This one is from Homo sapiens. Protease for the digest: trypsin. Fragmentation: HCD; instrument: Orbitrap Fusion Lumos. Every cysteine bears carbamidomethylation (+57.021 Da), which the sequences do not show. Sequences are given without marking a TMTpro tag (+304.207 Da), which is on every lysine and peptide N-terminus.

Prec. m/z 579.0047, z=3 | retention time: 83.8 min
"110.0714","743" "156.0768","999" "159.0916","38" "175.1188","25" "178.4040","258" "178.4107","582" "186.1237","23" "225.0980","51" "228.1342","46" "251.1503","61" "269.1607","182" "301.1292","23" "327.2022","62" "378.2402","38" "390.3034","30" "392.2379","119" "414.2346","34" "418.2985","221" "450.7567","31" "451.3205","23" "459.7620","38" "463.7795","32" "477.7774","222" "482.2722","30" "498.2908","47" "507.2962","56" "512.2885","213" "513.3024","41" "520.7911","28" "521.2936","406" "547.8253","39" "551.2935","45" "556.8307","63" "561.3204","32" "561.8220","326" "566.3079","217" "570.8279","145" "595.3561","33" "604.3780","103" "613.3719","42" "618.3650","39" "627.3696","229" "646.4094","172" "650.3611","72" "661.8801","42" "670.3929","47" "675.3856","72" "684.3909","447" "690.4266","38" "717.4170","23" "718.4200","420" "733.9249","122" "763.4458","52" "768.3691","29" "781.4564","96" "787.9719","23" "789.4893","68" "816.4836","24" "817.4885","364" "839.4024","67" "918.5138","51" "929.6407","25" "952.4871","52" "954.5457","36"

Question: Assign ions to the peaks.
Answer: y1 156.0768 | immonium H 110.0714 | b9(2+) 684.3909 | b3 718.4200 | b6(2+) 521.2936 | b4 817.4885 | b7-H2O(2+) 561.8220 | b8(2+) 627.3696 | b5(2+) 477.7774 | b1 418.2985 | b6-H2O(2+) 512.2885 | y2 269.1607 | b7(2+) 570.8279 | b10(2+) 733.9249 | b2 604.3780 | y7 781.4564 | b9-H2O(2+) 675.3856 | a4 789.4893 | int VLN 327.2022 | y2-H2O 251.1503 | y7-H2O 763.4458 | int HS 225.0980 | y8 918.5138 | int LN 228.1342 | b8-H2O(2+) 618.3650 | a3 690.4266 | immonium W 159.0916 | y8(2+) 459.7620 | b5 954.5457 | int SVLN 414.2346 | y5 595.3561 | y8-H2O(2+) 450.7567 | a1 390.3034 | y4 482.2722 | int WN 301.1292

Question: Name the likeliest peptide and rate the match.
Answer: IWNVHSVLNVLH
Probability correct: 99%
Runners-up: -